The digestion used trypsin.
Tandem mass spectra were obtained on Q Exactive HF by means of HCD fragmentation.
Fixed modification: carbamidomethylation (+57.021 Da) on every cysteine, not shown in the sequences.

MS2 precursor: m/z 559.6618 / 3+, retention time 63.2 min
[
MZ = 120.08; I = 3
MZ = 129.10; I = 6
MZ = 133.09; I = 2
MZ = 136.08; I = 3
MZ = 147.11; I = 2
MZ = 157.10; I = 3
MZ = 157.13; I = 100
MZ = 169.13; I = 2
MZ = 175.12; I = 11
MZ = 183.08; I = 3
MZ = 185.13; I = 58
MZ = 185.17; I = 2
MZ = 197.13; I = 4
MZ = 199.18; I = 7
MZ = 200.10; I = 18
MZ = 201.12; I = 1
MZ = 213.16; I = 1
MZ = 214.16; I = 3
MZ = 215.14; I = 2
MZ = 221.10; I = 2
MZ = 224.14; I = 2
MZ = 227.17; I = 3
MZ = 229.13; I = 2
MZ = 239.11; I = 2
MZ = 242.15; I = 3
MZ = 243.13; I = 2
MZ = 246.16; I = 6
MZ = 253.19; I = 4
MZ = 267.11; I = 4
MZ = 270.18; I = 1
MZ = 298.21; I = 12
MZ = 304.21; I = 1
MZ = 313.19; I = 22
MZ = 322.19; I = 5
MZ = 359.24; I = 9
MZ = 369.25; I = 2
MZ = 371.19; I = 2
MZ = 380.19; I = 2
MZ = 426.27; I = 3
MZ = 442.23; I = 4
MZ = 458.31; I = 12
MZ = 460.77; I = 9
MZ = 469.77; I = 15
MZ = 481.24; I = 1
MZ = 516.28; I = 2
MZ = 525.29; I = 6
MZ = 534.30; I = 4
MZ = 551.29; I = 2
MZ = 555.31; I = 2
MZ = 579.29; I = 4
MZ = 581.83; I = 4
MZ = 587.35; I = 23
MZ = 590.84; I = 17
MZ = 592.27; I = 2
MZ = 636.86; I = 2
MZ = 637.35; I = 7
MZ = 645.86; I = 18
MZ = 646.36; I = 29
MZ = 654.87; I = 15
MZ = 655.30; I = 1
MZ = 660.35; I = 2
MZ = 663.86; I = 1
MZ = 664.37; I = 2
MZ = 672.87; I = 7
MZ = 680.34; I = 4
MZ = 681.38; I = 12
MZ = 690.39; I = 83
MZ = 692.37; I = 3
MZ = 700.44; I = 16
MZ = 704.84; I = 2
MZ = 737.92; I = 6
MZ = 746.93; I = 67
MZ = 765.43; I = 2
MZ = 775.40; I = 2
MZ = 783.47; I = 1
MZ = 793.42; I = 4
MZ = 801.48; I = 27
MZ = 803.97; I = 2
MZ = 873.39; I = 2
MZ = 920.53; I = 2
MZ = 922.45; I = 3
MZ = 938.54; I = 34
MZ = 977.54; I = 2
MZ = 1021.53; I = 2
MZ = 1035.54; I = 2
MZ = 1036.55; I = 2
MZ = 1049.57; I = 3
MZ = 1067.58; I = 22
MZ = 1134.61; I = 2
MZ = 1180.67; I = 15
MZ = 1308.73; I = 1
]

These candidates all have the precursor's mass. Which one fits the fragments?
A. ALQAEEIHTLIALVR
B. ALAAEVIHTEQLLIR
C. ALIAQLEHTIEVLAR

C
The matched b and y ions number 6 for A, 5 for B and 21 for C.

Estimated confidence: firm
Labelled peaks: a2 = 157.13, y1 = 175.12, b2 = 185.13, internal VL-CO = 185.17, internal TI-H2O = 197.13, internal LI-CO = 199.18, internal AQ = 200.10, internal VL = 213.16, internal QL-CO = 214.16, internal TI = 215.14, internal HT-H2O = 221.10, internal LI = 227.17, y2-NH3 = 229.13, internal HT = 239.11, internal QL = 242.15, internal LE = 243.13, y2 = 246.16, internal EH = 267.11, b3 = 298.21, internal IAQ = 313.19, y3 = 359.24, b4 = 369.25, internal QLE = 371.19, internal LEH = 380.19, internal LIAQ = 426.27, internal AQLE = 442.23, y4 = 458.31, y8-H2O^2 = 460.77, y8^2 = 469.77, internal LEHT = 481.24, y9-H2O^2 = 525.29, y9^2 = 534.30, y10-H2O^2 = 581.83, y5 = 587.35, y10^2 = 590.84, y11-H2O^2 = 645.86, y11-NH3^2 = 646.36, y11^2 = 654.87, y12-H2O^2 = 681.38, y12^2 = 690.39, y6 = 700.44, y13-H2O^2 = 737.92, y13^2 = 746.93, y7-H2O = 783.47, y7 = 801.48, y8-H2O = 920.53, y8 = 938.54, b9 = 977.54, y9-H2O = 1049.57, y9 = 1067.58, y10 = 1180.67, y11 = 1308.73